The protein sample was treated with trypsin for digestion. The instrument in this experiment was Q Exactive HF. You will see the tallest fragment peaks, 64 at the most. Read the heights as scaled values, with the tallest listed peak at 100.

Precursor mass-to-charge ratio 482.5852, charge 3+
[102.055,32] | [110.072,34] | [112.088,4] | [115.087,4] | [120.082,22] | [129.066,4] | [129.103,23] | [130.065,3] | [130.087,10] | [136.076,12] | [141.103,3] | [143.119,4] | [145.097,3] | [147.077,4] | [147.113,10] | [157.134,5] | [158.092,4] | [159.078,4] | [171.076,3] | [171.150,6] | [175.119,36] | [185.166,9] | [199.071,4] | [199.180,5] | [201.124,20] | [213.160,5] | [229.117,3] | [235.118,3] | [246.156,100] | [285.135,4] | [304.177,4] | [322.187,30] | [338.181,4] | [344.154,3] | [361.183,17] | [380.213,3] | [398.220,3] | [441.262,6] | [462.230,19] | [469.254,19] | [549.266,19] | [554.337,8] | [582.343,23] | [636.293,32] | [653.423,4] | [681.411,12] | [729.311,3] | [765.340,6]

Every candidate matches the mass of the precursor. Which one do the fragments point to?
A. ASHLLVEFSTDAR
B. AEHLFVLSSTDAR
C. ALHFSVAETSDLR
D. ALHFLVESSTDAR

ALHFLVESSTDAR, labeled D.

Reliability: firm
Peak annotations: 102.055: imm E | 110.072: imm H | 112.088: imm R-NH3 | 120.082: imm F | 157.134: a2 | 158.092: y1-NH3 | 175.119: y1 | 185.166: int LV-CO | 201.124: int VE-CO | 213.160: int LV | 229.117: int VE | 246.156: y2 | 285.135: int HF | 304.177: b3-H2O | 322.187: b3 | 344.154: y3-NH3 | 361.183: y3 | 398.220: int LHF | 441.262: a4 | 462.230: y4 | 469.254: b4 | 549.266: y5 | 582.343: b5 | 636.293: y6 | 681.411: b6 | 765.340: y7